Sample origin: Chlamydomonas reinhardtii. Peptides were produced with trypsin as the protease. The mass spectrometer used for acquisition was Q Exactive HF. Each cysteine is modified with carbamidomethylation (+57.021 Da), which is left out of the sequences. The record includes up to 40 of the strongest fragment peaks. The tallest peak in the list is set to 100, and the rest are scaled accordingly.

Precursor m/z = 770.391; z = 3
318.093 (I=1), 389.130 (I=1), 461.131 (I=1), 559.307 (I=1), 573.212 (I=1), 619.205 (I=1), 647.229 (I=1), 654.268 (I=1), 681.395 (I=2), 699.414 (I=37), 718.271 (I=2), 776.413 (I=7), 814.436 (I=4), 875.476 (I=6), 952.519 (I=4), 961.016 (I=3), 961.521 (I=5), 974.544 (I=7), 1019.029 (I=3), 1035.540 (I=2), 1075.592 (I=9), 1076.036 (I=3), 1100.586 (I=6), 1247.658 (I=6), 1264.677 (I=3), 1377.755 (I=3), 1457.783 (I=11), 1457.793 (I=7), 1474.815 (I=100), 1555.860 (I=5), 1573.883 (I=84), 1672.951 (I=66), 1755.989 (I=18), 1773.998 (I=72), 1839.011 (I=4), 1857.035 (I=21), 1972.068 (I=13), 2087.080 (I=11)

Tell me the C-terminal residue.
R, that is, arginine.

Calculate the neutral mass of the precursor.
2308.151 Da; that is (m/z − 1.00728) times 3.

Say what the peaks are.
  1474.82 y12
  1573.88 y13
  1774.00 y15
  1672.95 y14
  699.41 y6
  1857.04 y16-CH4SO
  1755.99 y15-H2O
  1972.07 y17-CH4SO
  2087.08 y18-CH4SO
  776.41 internal PLFFRD
  1457.79 y12-NH3
  1100.59 y9-NH3
  1247.66 y10-NH3
  961.52 y16^2+ 13C
  1555.86 y13-H2O
  814.44 y7
  1377.76 y11
  1264.68 y10
  961.02 y16^2+
  718.27 b7-H2O
  619.21 b6-H2O
  389.13 b4
  559.31 y9^2+
  318.09 internal SDD
  573.21 b6-CH4SO

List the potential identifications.
1. ASDDM(+15.99)TVVPLFFRDPVQISR [firm]

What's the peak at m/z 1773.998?
You are looking at y15 at m/z 1773.998, which corresponds to the last 15 residues (TVVPLFFRDPVQISR), charge 1+.

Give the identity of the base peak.
The ion at m/z 1474.815 is y12, corresponding to the last 12 residues (PLFFRDPVQISR), charge 1+.